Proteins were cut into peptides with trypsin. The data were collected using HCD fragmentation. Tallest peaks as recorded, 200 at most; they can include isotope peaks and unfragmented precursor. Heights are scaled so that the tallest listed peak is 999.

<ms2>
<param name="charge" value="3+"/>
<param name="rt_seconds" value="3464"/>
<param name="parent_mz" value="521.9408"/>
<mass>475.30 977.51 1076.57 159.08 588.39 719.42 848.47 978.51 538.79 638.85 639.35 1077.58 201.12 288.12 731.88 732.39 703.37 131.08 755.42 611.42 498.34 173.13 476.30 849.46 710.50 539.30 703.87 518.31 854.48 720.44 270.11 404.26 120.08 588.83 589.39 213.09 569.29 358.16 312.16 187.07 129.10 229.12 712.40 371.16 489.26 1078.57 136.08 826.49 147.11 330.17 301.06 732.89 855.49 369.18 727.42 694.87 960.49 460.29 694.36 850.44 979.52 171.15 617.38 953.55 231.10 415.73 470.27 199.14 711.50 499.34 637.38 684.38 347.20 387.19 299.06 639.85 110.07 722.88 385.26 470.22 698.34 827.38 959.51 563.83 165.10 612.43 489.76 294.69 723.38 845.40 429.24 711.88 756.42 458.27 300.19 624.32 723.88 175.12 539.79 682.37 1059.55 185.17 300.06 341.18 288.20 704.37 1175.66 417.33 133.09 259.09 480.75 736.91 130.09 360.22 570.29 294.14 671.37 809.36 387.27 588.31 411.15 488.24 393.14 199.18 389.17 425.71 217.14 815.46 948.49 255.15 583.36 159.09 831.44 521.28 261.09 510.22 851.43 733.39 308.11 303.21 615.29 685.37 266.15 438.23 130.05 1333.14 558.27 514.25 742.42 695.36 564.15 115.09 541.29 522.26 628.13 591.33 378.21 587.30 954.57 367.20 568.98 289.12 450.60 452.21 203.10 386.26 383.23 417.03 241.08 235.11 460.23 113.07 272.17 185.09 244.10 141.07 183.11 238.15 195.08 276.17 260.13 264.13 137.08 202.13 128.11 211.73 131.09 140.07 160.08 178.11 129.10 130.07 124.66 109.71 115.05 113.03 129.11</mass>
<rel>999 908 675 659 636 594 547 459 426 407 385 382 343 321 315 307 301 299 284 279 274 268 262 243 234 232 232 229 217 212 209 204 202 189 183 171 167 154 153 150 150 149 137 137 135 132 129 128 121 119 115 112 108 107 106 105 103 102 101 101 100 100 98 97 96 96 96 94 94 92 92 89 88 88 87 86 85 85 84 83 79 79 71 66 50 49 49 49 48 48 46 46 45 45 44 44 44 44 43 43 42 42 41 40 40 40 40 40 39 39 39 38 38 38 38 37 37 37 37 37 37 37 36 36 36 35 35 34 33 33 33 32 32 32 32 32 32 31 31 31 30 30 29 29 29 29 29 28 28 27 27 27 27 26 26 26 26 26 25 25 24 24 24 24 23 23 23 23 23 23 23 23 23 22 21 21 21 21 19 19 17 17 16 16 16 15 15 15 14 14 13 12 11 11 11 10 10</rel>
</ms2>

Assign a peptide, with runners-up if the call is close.
  TGETVVEEMIATRK [high]

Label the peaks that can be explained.
y1 +K 147.11, y2 +R 303.21, y3 +T 404.26, y4 +A 475.30, y4^2 238.15, y5^2 +I 294.69, y6 +M 719.42, y6^2 360.22, y7 +E 848.47, y8 +E 977.51, y8^2 489.26, y9 +V 1076.57, y9^2 538.79, y10 +V 1175.66, y11^2 +T 638.85, y12^2 +E 703.37, y13^2 +G 731.88, b2 +TG 159.08, b3 +E 288.12, b4 +T 389.17, b5 +V 488.24, b6 +V 587.30, b8 +EE 845.40, y1-H2O 129.10, y1-NH3 130.09, y7-NH3 831.44, y7-H2O^2 415.73, y8-H2O 959.51, y8-NH3 960.49, y9-NH3 1059.55, y12-H2O^2 694.36, y12-NH3^2 694.87, y13-H2O^2 722.88, b2-H2O 141.07, b3-H2O 270.11, b4-H2O 371.16, b5-H2O 470.22, b6-H2O 569.29, b7-H2O 698.34, b8-H2O 827.38, a2 131.08, a3 260.13, int(VV-CO) 171.15, int(TV-CO) 173.13, int(TV-H2O) 183.11, int(GE) 187.07, int(VV) 199.14, int(TV) 201.12, int(ET-CO) 203.10, int(ET-H2O) 213.09, int(VE) 229.12, int(ET) 231.10, int(EE-H2O) 241.08, int(EE) 259.09, int(EM) 261.09, int(TVV) 300.19, int(ETV-H2O) 312.16, int(ETV) 330.17, int(VEE) 358.16, int(GETV) 387.19, int(ETVV) 429.24, b2 isotope 160.08, int(TV) isotope 202.13, b3 isotope 289.12, y4 isotope 476.30, y8^2 isotope 489.76, y9^2 isotope 539.30, y9^2 2nd isotope 539.79, b6-H2O isotope 570.29, y11^2 isotope 639.35, y11^2 2nd isotope 639.85, y12^2 isotope 703.87, y12^2 2nd isotope 704.37, y13-H2O^2 isotope 723.38, y13-H2O^2 2nd isotope 723.88, y13^2 isotope 732.39, y13^2 2nd isotope 732.89, y13^2 3rd isotope 733.39, y7 isotope 849.46, y8 isotope 978.51, y8 2nd isotope 979.52, y9 isotope 1077.58